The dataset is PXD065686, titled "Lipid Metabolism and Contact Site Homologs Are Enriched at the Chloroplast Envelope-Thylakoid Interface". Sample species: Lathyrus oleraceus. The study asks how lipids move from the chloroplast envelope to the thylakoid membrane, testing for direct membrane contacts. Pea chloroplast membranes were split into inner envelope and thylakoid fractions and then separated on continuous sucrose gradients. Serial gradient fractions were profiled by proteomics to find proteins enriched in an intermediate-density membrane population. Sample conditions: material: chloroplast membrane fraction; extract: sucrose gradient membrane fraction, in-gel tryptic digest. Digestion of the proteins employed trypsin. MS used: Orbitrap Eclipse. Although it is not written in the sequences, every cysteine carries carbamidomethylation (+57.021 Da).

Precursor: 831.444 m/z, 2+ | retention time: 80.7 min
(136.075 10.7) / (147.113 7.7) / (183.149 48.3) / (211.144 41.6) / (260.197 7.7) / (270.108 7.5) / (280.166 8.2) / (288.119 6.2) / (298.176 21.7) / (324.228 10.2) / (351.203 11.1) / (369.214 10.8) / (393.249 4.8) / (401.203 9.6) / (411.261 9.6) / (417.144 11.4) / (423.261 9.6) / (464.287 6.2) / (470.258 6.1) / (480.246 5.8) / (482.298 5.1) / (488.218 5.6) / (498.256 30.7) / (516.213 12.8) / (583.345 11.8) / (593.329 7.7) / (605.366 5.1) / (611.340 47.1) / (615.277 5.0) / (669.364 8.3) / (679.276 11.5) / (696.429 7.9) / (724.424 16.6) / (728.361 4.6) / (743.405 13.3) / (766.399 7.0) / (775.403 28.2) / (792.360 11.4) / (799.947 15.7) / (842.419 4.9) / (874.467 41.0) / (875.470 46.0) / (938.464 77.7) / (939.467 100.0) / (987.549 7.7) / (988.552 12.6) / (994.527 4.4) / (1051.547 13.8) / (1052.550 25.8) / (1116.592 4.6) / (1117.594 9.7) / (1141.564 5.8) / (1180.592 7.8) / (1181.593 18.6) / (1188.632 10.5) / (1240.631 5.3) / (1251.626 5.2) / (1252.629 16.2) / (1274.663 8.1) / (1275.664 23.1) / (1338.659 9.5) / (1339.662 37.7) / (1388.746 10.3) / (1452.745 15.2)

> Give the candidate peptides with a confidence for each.
IPLSAELPGDM[+15.9949]VYIK (prob. 99%)

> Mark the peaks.
136.075 -> immonium Y, 147.113 -> y1, 183.149 -> a2, 211.144 -> b2, 260.197 -> y2, 270.108 -> internal PGD, 280.166 -> internal PLS-H2O, 288.119 -> internal SAE, 298.176 -> internal PLS, 324.228 -> b3, 369.214 -> internal PLSA, 393.249 -> b4-H2O, 401.203 -> internal LSAE, 411.261 -> b4, 417.144 -> internal PGDM[+15.9949], 423.261 -> y3, 464.287 -> b5-H2O, 482.298 -> b5, 498.256 -> internal PLSAE, 516.213 -> internal PGDM[+15.9949]V, 583.345 -> a6, 593.329 -> b6-H2O, 605.366 -> y5-CH4SO, 611.340 -> b6, 669.364 -> y5, 679.276 -> internal PGDM[+15.9949]VY, 696.429 -> a7, 724.424 -> b7, 874.467 -> y8-CH4SO, 938.464 -> y8, 987.549 -> y9-CH4SO, 1051.547 -> y9, 1116.592 -> y10-CH4SO, 1180.592 -> y10, 1251.626 -> y11, 1274.663 -> y12-CH4SO, 1338.659 -> y12

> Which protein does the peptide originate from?
Photosynthesis system II assembly factor Ycf48/Hcf136-like domain-containing protein (KIW84_074030, A0A9D4ZY36, Pisum sativum), residues 170 to 184.

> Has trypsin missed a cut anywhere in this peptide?
The peptide contains none.